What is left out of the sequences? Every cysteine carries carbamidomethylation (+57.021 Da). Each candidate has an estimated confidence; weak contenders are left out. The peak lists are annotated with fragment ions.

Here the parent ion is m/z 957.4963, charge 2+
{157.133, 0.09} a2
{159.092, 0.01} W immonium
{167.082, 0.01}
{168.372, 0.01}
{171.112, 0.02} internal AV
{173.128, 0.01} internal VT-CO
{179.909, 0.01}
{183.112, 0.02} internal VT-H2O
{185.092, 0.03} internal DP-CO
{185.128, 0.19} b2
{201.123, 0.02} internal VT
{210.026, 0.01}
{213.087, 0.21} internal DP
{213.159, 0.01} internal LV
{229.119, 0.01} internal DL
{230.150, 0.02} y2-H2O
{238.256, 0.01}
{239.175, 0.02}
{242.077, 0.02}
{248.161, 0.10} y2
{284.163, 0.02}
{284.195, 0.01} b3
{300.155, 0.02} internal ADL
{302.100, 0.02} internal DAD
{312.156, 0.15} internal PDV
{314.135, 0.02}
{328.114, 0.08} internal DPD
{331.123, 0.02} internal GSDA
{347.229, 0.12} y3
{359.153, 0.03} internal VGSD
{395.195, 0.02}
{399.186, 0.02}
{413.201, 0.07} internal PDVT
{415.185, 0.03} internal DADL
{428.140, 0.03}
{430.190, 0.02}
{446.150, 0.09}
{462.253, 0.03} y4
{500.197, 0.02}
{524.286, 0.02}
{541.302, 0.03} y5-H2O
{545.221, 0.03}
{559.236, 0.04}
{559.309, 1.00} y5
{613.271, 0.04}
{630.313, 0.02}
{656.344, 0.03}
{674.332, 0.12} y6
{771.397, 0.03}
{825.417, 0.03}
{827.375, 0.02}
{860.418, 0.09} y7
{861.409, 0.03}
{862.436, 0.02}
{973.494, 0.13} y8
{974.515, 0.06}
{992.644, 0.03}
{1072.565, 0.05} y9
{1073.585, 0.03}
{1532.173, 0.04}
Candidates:
1) IAVGSDADLVLWDPDVTK: secure
PTMs: none | Elemental formula: C86H136N20O29 | Calculated monoisotopic mass: 1912.9782 Da | Explained intensity: 77% | Order not shown by the fragments: I1-A2, G4-L9, T17-K18

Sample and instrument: Sample details: organism: Carassius carassius. Proteolytic enzyme: trypsin. Measurements were performed with Q Exactive as the instrument.